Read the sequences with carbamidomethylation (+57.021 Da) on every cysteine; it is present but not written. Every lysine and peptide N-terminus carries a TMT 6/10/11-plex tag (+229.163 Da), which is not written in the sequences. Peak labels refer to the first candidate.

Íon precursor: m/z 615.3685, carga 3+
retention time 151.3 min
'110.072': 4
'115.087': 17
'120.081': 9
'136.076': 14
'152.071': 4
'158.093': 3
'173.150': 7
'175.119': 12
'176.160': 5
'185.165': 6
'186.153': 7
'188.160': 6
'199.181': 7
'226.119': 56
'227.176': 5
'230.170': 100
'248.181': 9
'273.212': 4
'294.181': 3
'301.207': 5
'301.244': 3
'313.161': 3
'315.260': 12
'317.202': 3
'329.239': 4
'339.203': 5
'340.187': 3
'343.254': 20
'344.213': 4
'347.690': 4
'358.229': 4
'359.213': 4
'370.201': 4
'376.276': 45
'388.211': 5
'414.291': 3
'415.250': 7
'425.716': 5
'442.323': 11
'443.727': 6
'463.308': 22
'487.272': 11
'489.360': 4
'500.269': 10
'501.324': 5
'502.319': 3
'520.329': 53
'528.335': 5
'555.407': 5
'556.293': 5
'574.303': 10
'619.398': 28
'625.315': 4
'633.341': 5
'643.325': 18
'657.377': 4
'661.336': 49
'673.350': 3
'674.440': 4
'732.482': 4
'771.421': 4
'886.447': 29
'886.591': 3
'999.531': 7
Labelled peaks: 376.276 y1 +K, 463.308 y2 +S, 520.329 y3 +G, 619.398 y4 +V, 732.482 y5 +I, 358.229 b2 +GA, 487.272 b3 +E, 574.303 b4 +S, 661.336 b5 +S, 886.447 b7 +PQ, 999.531 b8 +L, 502.319 y3-H2O, 556.293 b4-H2O, 643.325 b5-H2O, 633.341 a5, 339.203 internal-PQL, 230.170 cleaved tag
Proposed peptides:
1. GAESSPQLLIVGSK 99%
Molecular formula: C76[13C]8H144N18[15N]2O25 | Error: +0.9 ppm | Cleavages seen: 11 of 13 | Protein: F-ATPase gamma subunit (EMIHUDRAFT_352634, R1EZT6) | Residues: 103-116 | Organism: Emiliania huxleyi | Precursor neutral mass: 1843.084 Da | Residues the ladder does not order: G1-A2, P6-Q7

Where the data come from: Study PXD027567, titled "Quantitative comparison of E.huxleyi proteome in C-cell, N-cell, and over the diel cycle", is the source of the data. This sample is of Emiliania huxleyi origin. The digestion used trypsin. Acquisition details: instrument Q Exactive HF, fragmentation HCD.